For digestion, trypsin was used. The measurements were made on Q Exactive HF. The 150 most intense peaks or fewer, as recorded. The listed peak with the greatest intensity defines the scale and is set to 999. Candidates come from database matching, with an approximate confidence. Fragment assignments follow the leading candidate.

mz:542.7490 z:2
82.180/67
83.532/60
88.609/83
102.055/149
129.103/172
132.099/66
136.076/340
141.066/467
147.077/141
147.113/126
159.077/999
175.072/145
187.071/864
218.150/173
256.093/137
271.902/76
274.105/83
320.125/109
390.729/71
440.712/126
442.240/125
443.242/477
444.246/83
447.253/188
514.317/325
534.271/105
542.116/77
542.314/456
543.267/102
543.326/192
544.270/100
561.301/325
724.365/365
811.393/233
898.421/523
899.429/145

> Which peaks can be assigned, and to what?
102.055 [imm E], 129.103 [y1-H2O], 136.076 [imm Y], 147.077 [SS-CO internal], 147.113 [y1], 159.077 [a2], 175.072 [SS internal], 187.071 [b2], 218.150 [y2], 256.093 [b3-H2O], 274.105 [b3], 440.712 [y8-H2O++], 447.253 [y4], 561.301 [y5], 724.365 [y6], 811.393 [y7], 898.421 [y8], 899.429 [y8 M+1]

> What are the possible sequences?
GESSYNTQAK
Estimated probability: 0.99